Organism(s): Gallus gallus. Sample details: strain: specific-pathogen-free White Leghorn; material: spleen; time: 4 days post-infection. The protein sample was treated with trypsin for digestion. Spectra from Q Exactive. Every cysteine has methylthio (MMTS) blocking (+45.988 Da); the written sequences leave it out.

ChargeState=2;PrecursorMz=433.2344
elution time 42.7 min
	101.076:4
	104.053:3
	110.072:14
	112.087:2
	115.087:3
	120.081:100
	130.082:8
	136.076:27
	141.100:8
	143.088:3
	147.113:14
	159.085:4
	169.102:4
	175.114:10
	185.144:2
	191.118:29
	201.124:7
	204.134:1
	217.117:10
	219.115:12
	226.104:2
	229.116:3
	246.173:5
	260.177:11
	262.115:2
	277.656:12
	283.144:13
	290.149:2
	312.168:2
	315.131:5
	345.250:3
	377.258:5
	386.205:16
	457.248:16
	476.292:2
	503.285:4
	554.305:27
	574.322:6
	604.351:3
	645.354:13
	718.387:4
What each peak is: 147.113 (y1+) | 345.250 (y3+) | 476.292 (y4+) | 604.351 (y5+) | 718.387 (y6+) | 262.115 (b2+) | 104.053 (immonium M) | 120.081 (immonium F)
Suggested sequence: FNQMVVK (0.99)
Modifications: none
Chemical formula: C39H64N10O10S
Calculated mass: 864.4528 Da
Matched intensity: 31%
Bonds covered: 5 of 6
Protein match: Rho-associated protein kinase (ROCK1, A0A8V0XRE1)
Protein positions: 1050-1056
Organism: Gallus gallus
Stretches of unproven order: none